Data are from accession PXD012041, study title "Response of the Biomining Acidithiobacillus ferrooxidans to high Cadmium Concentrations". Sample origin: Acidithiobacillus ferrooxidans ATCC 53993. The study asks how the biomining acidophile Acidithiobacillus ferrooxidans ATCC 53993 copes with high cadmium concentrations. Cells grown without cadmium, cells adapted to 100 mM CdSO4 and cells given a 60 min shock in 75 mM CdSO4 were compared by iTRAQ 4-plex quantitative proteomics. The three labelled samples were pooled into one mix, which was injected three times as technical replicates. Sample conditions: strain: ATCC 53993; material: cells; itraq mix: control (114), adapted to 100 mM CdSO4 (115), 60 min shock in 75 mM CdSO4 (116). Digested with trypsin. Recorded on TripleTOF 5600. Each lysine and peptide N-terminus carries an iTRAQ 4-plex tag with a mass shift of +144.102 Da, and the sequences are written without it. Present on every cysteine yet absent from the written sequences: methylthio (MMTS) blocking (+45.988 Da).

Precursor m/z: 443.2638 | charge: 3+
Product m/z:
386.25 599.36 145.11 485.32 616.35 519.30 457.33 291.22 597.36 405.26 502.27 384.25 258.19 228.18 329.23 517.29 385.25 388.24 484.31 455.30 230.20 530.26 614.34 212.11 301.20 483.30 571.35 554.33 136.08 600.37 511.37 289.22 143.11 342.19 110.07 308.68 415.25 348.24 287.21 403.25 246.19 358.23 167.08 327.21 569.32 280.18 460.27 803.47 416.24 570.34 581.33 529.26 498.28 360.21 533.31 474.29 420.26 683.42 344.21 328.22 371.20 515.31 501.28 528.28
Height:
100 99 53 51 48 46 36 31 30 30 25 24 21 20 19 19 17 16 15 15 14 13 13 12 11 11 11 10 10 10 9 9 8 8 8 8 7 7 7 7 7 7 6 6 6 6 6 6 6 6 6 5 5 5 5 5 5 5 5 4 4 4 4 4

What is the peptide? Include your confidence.
IAGVNIPNNK (99%)

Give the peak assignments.
a1 at 230.20, b1 at 258.19, y1 at 291.22, y4(2+) at 308.68, b2 at 329.23, b3 at 386.25, y2 at 405.26, a4 at 457.33, b4 at 485.32, y3-NH3 at 502.27, y3 at 519.30, b5 at 599.36, y4 at 616.35